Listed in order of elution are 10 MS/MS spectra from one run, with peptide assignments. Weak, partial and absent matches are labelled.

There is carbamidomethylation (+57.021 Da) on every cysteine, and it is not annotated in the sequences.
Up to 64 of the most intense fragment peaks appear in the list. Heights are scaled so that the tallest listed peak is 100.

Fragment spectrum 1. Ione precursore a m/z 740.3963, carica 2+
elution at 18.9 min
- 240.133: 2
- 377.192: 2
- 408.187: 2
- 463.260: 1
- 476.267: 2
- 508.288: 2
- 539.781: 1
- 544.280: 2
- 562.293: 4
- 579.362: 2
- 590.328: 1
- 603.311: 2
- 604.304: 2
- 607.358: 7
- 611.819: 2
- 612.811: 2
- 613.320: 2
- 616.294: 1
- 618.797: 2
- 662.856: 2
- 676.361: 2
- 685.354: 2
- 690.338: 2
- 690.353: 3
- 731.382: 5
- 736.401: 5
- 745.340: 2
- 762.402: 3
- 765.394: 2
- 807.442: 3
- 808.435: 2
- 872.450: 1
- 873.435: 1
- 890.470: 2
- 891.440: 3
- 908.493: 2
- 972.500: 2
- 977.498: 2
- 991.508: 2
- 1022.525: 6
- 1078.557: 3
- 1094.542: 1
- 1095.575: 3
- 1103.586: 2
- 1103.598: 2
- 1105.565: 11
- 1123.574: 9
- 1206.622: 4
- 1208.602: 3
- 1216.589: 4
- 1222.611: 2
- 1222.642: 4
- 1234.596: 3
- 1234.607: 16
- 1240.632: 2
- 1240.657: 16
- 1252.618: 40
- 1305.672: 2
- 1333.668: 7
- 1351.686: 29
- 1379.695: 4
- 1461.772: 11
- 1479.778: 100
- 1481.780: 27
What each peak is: no assignments
Candidate: no reliable match

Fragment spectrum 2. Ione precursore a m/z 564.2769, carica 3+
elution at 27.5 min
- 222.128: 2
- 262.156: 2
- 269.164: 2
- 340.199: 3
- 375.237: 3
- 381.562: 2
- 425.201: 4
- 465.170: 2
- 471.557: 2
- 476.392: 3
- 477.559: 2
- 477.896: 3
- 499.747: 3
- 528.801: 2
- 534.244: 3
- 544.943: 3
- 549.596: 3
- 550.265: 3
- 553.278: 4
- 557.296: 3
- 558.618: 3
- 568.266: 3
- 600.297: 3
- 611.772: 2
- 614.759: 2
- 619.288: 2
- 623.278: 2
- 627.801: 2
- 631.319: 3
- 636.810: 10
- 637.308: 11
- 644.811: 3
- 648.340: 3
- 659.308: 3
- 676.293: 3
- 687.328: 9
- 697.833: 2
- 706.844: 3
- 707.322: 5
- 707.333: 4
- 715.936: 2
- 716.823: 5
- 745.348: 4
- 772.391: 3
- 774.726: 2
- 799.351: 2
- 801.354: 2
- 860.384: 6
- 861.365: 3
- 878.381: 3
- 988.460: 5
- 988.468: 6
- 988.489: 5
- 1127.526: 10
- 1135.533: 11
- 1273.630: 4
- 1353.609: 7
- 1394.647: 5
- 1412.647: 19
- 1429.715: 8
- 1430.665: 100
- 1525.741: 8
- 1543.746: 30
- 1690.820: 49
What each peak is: 262.156 y2 +SR, 375.237 y3 +I, 648.340 y6 +GSE, 745.348 y7 +D(-18.01), 860.384 y8 +D, 988.468 y9 +K, 1135.533 y10 +F, 568.266 y10 2+, 636.810 y11 2+ +H, 687.328 y12 2+ +T, 1430.665 y13 +G, 477.559 y13 3+, 1543.746 y14 +I, 772.391 y14 2+, 627.801 y11-H2O 2+, 706.844 y13-H2O 2+, 707.322 y13-NH3 2+, 1525.741 y14-H2O, 1412.647 b13-NH3, 1690.820 precursor, 477.896 y13 3+ isotope, 637.308 y11 2+ isotope
Candidate: FIGTHFKDD(-18.01)GSEISR [65%]; or FIGTHFKDDGS(-18.01)EISR [10%]; or FIGTHFKDDGSE(-18.01)ISR [5%]; or FIGTHFKD(-18.01)DGSEISR [5%]

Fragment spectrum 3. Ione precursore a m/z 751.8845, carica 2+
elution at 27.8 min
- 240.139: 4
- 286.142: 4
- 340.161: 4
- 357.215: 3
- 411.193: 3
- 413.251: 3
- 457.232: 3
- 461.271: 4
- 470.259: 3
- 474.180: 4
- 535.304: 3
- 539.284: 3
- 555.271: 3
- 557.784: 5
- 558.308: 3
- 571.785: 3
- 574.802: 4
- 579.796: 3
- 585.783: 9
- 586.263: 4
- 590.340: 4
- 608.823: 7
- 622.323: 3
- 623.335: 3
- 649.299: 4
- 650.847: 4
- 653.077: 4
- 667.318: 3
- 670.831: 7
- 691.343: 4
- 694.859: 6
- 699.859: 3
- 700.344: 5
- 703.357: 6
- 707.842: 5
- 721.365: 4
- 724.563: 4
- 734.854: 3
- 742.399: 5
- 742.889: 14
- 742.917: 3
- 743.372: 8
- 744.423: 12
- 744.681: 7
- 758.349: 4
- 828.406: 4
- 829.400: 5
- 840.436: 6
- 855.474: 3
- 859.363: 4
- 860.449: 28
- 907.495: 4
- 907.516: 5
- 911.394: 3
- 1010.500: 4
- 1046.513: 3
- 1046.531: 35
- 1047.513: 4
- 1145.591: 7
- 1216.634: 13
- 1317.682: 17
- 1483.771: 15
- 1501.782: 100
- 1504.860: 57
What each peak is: 461.271 y4, 860.449 y8, 1046.531 y9 +W, 1145.591 y10 +V, 1216.634 y11 +A, 608.823 y11 2+, 1317.682 y12 +T, 694.859 y13 2+ +A, 457.232 b5, 758.349 b7 +WN(+0.98), 340.161 b4-H2O, 911.394 b9-H2O, 742.889 precursor-H2O 2+, 743.372 precursor-NH3 2+, 413.251 internal GNIK
Candidate: NATAVWN(+0.98)GNIKEGK [95%]

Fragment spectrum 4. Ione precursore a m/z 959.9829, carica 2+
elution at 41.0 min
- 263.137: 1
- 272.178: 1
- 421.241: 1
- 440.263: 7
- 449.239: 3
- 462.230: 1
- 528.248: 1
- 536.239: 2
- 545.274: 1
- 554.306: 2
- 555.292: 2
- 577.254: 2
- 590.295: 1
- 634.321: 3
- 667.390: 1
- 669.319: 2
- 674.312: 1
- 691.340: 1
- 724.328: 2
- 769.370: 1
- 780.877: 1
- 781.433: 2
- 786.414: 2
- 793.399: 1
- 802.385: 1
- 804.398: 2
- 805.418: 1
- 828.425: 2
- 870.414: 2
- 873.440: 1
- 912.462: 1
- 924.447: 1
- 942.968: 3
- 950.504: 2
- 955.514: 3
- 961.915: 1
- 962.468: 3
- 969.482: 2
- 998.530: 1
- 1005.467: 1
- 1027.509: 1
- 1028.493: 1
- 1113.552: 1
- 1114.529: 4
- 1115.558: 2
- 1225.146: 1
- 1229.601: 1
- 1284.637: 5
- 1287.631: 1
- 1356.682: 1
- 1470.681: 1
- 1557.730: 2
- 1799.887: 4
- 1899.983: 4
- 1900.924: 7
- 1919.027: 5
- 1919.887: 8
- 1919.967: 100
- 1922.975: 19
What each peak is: 440.263 y4, 554.306 y5 +N, 667.390 y6 +I, 781.433 y7 +N, 912.462 y8 +M, 1027.509 y9 +N(+0.98), 1114.529 y10 +S, 1284.637 y12 +GL, 828.425 y16 2+, 263.137 b2 +VY, 449.239 b4 +VS, 634.321 b6 +NA, 691.340 b7 +G, 545.274 b5-H2O, 674.312 b7-NH3, 786.414 b8-H2O, 873.440 b9-H2O, 1557.730 b15-H2O
Candidate: VYVSNAGLSN(+0.98)MNINPAPR as its M+1 isotope [90%]

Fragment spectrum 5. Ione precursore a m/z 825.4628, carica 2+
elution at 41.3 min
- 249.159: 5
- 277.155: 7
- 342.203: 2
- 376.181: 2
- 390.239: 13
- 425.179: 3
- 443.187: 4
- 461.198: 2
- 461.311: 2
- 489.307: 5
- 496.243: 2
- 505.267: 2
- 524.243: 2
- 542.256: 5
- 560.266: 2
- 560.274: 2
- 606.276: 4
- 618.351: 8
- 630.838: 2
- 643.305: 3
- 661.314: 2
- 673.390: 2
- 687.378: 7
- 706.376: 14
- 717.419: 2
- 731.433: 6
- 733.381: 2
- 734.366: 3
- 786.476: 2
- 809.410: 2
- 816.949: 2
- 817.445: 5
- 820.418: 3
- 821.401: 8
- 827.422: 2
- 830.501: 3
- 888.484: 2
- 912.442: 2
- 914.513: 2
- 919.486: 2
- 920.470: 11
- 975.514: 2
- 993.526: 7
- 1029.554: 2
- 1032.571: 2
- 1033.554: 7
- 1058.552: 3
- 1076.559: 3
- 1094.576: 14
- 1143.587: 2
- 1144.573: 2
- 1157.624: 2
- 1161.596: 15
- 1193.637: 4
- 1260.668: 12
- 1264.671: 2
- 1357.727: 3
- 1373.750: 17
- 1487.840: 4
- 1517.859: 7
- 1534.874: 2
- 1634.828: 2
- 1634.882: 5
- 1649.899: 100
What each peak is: no assignments
Candidate: no confident match

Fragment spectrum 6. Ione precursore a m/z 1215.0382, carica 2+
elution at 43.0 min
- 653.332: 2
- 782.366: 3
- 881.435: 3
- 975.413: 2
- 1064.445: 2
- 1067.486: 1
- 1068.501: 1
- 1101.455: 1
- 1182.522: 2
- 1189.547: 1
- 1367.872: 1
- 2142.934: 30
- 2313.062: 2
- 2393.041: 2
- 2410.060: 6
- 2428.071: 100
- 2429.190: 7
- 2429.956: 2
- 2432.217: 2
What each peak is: 653.332 y5, 782.366 y6 +E, 881.435 y7 +V, 1067.486 y9 +GE, 1182.522 y10 +N(+0.98), 2142.934 y18, 2313.062 y20 +GI, 1101.455 b10-NH3, 2428.071 precursor
Candidate: DGIPVNCTNFQN(+0.98)GEVEDYTVR as its M+1 isotope [85%]

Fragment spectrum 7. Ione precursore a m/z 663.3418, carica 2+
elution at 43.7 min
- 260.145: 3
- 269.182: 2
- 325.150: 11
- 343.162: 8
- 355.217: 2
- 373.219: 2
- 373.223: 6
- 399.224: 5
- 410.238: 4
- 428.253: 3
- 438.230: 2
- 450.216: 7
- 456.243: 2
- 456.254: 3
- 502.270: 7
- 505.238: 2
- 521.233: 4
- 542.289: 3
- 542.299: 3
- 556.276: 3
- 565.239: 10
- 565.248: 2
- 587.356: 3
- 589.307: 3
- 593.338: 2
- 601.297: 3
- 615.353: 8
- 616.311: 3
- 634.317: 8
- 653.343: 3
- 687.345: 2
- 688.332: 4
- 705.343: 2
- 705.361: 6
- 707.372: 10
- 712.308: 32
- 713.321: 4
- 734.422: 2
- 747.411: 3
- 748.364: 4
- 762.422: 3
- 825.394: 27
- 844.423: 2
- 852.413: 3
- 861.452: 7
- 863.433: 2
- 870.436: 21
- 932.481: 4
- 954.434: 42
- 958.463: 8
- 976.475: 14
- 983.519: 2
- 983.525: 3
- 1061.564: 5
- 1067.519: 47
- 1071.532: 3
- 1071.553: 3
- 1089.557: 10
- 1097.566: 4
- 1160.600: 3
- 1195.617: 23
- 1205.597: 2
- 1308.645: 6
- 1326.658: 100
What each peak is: 593.338 y5, 707.372 y6 +N, 870.436 y7 +Y, 983.519 y8 +L, 1097.566 y9 +N, 343.162 b3 +EVN, 456.243 b4 +L, 861.452 b7 +YNK, 976.475 b8 +N(+0.98), 1089.557 b9 +L, 1160.600 b10 +A, 325.150 b3-H2O, 438.230 b4-H2O, 601.297 b5-H2O, 844.423 b7-NH3, 958.463 b8-H2O, 1071.553 b9-H2O, 428.253 a4, 1061.564 a9, 505.238 internal NLYN, 521.233 internal YNKN(+0.98)
Candidate: EVNLYNKN(+0.98)LAF [95%]

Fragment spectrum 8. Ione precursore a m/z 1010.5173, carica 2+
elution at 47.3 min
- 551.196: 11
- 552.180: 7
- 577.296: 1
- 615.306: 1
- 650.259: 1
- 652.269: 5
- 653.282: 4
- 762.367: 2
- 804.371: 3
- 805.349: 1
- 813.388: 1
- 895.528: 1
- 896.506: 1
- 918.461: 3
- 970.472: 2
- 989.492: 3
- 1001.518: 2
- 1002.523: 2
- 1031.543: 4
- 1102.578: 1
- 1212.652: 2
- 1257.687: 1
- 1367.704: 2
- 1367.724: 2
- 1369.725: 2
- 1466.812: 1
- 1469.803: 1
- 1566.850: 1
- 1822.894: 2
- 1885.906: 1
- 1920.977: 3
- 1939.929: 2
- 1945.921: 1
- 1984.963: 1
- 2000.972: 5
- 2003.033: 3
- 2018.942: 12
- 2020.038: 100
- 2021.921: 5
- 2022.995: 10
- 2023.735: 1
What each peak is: 577.296 y5, 918.461 y8 +INN, 1031.543 y9 +L, 1920.977 y17, 615.306 b6, 762.367 b7 +F, 989.492 b9 +NI, 1102.578 b10 +L, 1001.518 precursor-H2O 2+, 2020.038 precursor
Candidate: VPTSTEFNILINNN(+0.98)TVSR [65%]; or VPTSTEFNILINN(+0.98)NTVSR [5%]; or VPTSTEFNILIN(+0.98)NNTVSR [5%]

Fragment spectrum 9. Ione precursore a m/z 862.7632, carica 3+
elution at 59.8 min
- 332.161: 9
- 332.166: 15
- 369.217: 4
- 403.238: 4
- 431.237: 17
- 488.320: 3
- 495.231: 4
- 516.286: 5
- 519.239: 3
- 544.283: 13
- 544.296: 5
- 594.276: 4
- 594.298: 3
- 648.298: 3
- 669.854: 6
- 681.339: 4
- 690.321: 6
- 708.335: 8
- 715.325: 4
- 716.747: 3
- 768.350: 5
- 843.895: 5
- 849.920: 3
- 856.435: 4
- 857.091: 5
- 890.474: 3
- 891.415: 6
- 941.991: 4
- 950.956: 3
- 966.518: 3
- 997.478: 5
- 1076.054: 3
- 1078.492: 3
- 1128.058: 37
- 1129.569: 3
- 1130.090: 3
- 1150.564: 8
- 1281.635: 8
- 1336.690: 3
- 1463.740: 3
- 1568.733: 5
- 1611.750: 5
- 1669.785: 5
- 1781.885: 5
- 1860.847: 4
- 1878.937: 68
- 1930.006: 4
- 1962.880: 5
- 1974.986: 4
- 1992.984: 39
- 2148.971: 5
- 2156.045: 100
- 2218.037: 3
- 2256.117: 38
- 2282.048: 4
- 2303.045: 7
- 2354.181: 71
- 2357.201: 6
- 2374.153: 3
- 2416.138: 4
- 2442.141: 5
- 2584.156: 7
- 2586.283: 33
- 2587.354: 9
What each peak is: 544.283 y4, 1781.885 y14, 1878.937 y15 +P, 1992.984 y16 +N, 2156.045 y17 +Y, 1128.058 y18 2+ +V, 2354.181 y19 +V, 332.166 b3 +TMV, 431.237 b4 +V, 594.298 b5 +Y, 708.335 b6 +N, 1974.986 y16-H2O, 690.321 b6-H2O, 403.238 a4, 857.091 precursor-NH3 3+, 2586.283 precursor
Candidate: TMVVYNPDITN(+0.98)YIVRFDPNWK [35%]

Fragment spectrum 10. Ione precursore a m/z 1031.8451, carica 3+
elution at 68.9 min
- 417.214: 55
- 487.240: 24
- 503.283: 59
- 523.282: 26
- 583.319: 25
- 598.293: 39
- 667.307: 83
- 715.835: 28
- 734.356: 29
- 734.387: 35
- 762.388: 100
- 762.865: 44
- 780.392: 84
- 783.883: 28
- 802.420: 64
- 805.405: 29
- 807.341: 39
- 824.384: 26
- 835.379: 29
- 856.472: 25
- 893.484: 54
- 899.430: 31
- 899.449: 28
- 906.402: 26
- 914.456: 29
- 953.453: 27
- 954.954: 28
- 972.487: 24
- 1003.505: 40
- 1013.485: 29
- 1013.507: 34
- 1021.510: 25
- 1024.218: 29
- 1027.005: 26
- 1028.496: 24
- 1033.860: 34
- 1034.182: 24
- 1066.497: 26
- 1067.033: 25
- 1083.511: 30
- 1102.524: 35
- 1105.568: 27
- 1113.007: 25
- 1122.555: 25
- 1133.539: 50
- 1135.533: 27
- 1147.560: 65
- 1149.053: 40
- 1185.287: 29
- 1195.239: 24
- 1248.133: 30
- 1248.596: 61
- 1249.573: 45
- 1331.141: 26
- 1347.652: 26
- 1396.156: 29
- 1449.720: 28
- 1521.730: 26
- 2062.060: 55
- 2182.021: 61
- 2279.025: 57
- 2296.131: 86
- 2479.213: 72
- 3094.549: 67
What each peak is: 503.283 y4, 802.420 y7 +GEI, 1003.505 y9 +NS, 1248.596 y11 +NM, 1347.652 y12 +V, 2182.021 y20, 1248.133 y23 2+ +SIL, 598.293 b5, 417.214 b4-H2O, 667.307 b6-H2O, 780.392 b7-H2O, 893.484 b8-H2O
Candidate: SVTFYSILGTQVANYTVNMNSGEINIEK as its M+1 isotope [45%]; or SVTFYSILGTQVAN(+0.98)YTVNMNSGEINIEK [25%]; or SVTFYSILGTQ(+0.98)VANYTVNMNSGEINIEK [15%]

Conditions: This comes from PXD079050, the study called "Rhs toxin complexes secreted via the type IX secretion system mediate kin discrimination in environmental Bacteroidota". The material is from Chryseobacterium nematophagum. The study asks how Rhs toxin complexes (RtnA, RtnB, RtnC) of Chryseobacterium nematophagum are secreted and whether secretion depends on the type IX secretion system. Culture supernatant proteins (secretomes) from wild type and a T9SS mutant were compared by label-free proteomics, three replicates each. Sample conditions: material: culture supernatant (secreted proteins); genotype: wild type; time: overnight culture; extract: TCA precipitation. Digest: trypsin. Which instrument? timsTOF HT.